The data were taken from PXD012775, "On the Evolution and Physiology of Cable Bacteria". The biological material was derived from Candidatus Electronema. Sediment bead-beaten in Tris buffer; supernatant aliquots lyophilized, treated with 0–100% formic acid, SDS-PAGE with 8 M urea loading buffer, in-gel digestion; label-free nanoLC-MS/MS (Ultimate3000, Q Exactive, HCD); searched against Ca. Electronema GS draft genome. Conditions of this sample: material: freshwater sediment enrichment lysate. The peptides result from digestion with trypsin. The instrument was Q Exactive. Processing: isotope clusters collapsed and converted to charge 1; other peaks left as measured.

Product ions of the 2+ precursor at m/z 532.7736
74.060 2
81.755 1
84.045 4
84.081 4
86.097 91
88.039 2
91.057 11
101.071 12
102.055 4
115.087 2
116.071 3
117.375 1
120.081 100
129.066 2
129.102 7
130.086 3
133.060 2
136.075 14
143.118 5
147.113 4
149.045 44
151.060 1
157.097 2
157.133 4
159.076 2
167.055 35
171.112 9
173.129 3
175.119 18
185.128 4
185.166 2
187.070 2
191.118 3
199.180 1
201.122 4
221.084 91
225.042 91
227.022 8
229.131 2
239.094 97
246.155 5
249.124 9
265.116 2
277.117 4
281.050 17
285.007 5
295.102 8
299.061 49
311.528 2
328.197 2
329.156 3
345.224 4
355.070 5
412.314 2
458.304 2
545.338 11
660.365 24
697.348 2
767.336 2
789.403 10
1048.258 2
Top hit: GAFEDSIVAR [99%]
Mods: none | Molecular formula: C46H73N13O16 | Calculated monoisotopic mass: 1063.5298 Da | Backbone bonds with an ion: 8 of 9 | Source protein: CO-methylating acetyl-CoA synthase corrinoid iron-sulfur protein large subunit (CDV28_10182, A0A521G584) | Location: 239-248 | Neutral mass: 1063.533 Da | Residues the ladder does not order: G1-A2
Labelled peaks:
- y1, 175.119
- y2, 246.155
- y3, 345.224
- y4, 458.304
- y5, 545.338
- y6, 660.365
- y7, 789.403
- b2, 129.066
- y2-NH3, 229.131
- y3-NH3, 328.197
- a2, 101.071
- imm. E-H2O, 84.045
- imm. L/I, 86.097
- imm. D, 88.039
- imm. E, 102.055
- imm. F, 120.081